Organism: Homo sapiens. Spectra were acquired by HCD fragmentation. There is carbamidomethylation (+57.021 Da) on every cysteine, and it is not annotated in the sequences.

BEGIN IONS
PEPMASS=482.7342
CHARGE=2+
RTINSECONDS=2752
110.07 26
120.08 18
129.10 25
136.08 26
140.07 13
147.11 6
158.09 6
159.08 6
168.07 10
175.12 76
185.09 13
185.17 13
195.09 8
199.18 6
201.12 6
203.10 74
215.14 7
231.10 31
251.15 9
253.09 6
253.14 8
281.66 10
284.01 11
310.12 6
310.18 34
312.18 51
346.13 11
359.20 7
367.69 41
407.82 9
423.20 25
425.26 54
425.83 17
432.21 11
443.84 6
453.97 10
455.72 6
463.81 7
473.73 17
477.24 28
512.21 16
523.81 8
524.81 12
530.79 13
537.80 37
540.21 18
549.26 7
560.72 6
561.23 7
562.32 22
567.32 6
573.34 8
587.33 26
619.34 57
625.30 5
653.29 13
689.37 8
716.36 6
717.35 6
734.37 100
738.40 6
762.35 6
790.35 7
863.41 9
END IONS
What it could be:
  TEDGHLHR, probability 99%
Formula: C39H61N15O14 | Precursor error: +1.7 ppm | Bonds covered: 7 of 7 | Organism: Homo sapiens | Order taken from the database: none
What each peak is:
175.12: y1+
312.18: y2+
425.26: y3+
562.32: y4+
281.66: y4++
619.34: y5+
310.18: y5++
734.37: y6+
367.69: y6++
863.41: y7+
432.21: y7++
231.10: b2+
346.13: b3+
540.21: b5+
653.29: b6+
790.35: b7+
158.09: y1-NH3+
716.36: y6-H2O+
717.35: y6-NH3+
423.20: y7-H2O++
203.10: a2+
512.21: a5+
625.30: a6+
762.35: a7+
473.73: prec-H2O++
195.09: int(GH)
251.15: int(HL)
310.12: int(DGH)
110.07: imm. H